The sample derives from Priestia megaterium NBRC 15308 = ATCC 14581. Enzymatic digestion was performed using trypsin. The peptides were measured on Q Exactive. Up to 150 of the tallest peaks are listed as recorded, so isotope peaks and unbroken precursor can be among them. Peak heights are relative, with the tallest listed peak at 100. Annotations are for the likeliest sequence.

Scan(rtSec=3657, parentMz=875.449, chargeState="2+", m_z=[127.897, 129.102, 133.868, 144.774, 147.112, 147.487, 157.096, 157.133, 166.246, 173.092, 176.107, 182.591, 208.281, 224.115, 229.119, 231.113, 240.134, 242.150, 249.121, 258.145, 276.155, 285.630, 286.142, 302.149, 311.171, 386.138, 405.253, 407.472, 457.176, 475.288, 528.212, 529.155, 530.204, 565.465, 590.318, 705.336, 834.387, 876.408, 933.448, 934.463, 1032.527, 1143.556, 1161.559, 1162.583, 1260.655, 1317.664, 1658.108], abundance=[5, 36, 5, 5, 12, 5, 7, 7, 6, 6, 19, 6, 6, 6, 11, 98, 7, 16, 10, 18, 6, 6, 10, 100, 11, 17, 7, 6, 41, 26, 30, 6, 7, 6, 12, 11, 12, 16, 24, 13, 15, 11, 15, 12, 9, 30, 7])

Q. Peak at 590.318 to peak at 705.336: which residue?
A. The peaks are 115.018 apart, matching aspartate (D) with residue mass 115.027.

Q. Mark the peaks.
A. 147.112 y1 +K, 276.155 y2 +E, 475.288 y4 +AK, 590.318 y5 +D, 705.336 y6 +D, 834.387 y7 +E, 933.448 y8 +V, 1032.527 y9 +V, 1161.559 y10 +E, 1260.655 y11 +V, 1317.664 y12 +G, 249.121 b2 +FT, 129.102 y1-H2O, 258.145 y2-H2O, 1143.556 y10-H2O, 231.113 b2-H2O, 302.149 b3-H2O, 157.096 internal GV, 173.092 internal TA, 229.119 internal VE, 242.150 internal ALG, 286.142 internal GVE

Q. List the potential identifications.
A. FTALGVEVVEDDAKEK
Match probability: 0.99
Lower-ranked matches: n/a

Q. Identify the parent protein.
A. Peptidase M20/M25/M40 family protein (BG04_1342, A0A0B6ASG8), residues 35 to 50.